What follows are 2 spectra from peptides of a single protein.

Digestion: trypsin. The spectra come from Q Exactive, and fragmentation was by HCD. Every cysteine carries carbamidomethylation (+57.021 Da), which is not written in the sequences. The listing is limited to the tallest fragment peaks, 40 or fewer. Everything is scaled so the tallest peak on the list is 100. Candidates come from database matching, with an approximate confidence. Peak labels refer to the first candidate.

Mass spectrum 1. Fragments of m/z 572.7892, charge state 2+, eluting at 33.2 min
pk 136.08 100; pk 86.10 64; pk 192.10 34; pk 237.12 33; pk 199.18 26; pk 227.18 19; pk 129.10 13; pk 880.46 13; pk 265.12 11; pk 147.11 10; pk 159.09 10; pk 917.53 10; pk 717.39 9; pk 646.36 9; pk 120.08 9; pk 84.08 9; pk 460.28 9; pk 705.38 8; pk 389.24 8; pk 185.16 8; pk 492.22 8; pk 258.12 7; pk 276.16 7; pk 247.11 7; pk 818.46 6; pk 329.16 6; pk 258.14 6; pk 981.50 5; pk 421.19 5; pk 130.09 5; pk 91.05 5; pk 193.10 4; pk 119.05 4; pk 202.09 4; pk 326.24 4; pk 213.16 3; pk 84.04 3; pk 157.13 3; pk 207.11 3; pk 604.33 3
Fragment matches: 147.11 (y1 +K), 276.16 (y2 +E), 389.24 (y3 +I), 460.28 (y4 +A), 646.36 (y5 +W), 717.39 (y6 +A), 880.46 (y7 +Y), 981.50 (y8 +T), 265.12 (b2 +YT), 129.10 (y1-H2O), 130.09 (y1-NH3), 258.14 (y2-H2O), 247.11 (b2-H2O), 237.12 (a2), 258.12 (AW internal), 329.16 (AWA internal), 421.19 (YAW internal), 492.22 (YAWA internal), 84.04 (imm E-H2O), 84.08 (imm K-NH3), 86.10 (imm L/I), 136.08 (imm Y), 159.09 (imm W)
Possible identities: {"YTYAWAIEK": 0.99}

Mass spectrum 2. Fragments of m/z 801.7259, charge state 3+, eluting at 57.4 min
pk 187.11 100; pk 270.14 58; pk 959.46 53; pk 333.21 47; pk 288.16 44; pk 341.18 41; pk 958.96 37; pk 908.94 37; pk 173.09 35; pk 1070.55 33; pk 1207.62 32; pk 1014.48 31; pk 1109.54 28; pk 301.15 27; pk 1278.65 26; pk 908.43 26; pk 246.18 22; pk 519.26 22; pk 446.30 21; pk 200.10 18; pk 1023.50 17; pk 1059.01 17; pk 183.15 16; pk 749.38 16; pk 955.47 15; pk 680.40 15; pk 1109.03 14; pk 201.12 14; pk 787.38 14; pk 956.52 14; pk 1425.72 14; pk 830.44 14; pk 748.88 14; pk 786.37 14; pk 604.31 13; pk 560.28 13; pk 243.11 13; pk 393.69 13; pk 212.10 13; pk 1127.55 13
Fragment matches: 246.18 (y2 +VK), 333.21 (y3 +S), 446.30 (y4 +L), 680.40 (y6 +AY), 956.52 (y8 +FE), 1070.55 (y9 +N), 1207.62 (y10 +H), 604.31 (y10(2+)), 1278.65 (y11 +A), 1425.72 (y12 +F), 748.88 (y13(2+) +A), 908.43 (y16(2+) +GFD), 958.96 (y17(2+) +T), 1109.03 (y20(2+) +TAQ), 187.11 (b2 +SV), 288.16 (b3 +T), 1014.48 (y18-NH3(2+)), 270.14 (b3-H2O), 341.18 (b4-H2O), 173.09 (TA internal), 200.10 (AQ internal), 201.12 (VT internal), 301.15 (TAQ internal), 749.38 (y13(2+)+i), 908.94 (y16(2+)+i), 959.46 (y17(2+)+i), 1109.54 (y20(2+)+i)
Possible identities: {"SVTAQTGFDAFAHNFEAYLSVK": 0.99}

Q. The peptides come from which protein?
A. Iron-containing alcohol dehydrogenase (Cthe_0394, A3DCF3, Acetivibrio thermocellus).

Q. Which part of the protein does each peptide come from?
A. SVTAQTGFDAFAHNFEAYLSVK (187-208), YTYAWAIEK (293-301).

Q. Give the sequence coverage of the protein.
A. 31 of 389 residues covered (8%).